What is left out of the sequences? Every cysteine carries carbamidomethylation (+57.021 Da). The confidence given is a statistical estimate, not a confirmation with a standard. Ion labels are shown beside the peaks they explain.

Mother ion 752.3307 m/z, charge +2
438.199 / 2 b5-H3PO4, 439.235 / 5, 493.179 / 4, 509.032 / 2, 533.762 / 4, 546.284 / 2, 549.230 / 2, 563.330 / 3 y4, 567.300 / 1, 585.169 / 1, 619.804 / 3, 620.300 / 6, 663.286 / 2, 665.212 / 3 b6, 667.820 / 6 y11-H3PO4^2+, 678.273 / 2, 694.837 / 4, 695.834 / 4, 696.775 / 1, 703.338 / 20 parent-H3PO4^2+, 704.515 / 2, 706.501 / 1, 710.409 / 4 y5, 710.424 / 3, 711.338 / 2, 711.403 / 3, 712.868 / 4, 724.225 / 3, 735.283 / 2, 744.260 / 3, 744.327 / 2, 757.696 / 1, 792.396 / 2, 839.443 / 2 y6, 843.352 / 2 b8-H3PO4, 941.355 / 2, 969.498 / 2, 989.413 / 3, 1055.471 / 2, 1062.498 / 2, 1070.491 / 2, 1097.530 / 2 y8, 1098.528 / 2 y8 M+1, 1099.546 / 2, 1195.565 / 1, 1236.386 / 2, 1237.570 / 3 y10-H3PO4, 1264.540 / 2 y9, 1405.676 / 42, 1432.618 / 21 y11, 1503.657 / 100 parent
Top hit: APAS(ph)EEEFQFLR
Estimated confidence: confident, 99%
Lower-ranked matches: none
Mods: phosphorylation on S4
Calculated mass: 1502.6443 Da
Share of listed intensity explained: 57%
Cleavages seen: 6 of 11
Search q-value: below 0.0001
Protein's organism: Homo sapiens
Neutral mass: 1502.647 Da
Residues the ladder does not order: P2-A3, Q9-R12

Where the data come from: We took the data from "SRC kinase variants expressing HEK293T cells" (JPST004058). The sample is from Homo sapiens. Sample conditions: strain: HEK293T; material: cell lysate; extract: TiO2 phosphopeptide enrichment. The sample was digested using trypsin.